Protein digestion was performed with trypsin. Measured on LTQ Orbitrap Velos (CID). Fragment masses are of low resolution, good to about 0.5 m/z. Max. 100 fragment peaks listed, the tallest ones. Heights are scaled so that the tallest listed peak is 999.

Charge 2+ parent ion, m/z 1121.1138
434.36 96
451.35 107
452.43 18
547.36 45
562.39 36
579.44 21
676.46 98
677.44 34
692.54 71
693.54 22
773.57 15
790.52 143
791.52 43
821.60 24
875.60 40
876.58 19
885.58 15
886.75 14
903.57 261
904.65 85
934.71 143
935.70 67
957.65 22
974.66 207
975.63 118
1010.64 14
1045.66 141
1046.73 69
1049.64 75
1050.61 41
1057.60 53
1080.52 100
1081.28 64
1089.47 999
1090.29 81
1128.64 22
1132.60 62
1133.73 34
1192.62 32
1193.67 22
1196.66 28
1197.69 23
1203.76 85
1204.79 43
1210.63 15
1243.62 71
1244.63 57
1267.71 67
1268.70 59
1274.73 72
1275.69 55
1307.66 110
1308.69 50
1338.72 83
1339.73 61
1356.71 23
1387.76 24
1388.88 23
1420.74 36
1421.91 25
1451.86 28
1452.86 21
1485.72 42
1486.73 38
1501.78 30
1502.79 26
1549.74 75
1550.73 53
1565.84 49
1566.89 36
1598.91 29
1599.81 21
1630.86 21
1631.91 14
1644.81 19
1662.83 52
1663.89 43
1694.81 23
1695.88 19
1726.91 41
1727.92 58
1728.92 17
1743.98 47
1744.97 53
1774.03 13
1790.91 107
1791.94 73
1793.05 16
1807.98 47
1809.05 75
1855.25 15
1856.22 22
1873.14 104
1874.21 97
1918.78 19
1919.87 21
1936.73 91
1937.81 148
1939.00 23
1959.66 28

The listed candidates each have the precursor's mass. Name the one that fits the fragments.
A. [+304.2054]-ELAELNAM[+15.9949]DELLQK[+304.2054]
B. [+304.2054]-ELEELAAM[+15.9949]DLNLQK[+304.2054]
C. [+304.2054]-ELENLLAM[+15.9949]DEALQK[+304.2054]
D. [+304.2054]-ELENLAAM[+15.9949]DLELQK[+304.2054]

Candidate D: [+304.2054]-ELENLAAM[+15.9949]DLELQK[+304.2054].

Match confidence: almost certain, 99%
Interpreted peaks:
434.36: b1
451.35: y1
452.43: y1 M+1
547.36: b2
562.39: y2-NH3
579.44: y2
676.46: b3
677.44: b3 M+1
692.54: y3
693.54: y3 M+1
790.52: b4
791.52: b4 M+1
821.60: y4
875.60: a5
885.58: b5-H2O
903.57: b5
934.71: y5
935.70: y5 M+1
957.65: b6-NH3
974.66: b6
975.63: b6 M+1
1045.66: b7
1046.73: b7 M+1
1049.64: y6
1050.61: y6 M+1
1192.62: b8
1193.67: b8 M+1
1196.66: y7
1197.69: y7 M+1
1267.71: y8
1268.70: y8 M+1
1307.66: b9
1308.69: b9 M+1
1338.72: y9
1339.73: y9 M+1
1420.74: b10
1421.91: b10 M+1
1451.86: y10
1452.86: y10 M+1
1549.74: b11
1550.73: b11 M+1
1565.84: y11
1566.89: y11 M+1
1662.83: b12
1663.89: b12 M+1
1790.91: b13
1791.94: b13 M+1
1807.98: y13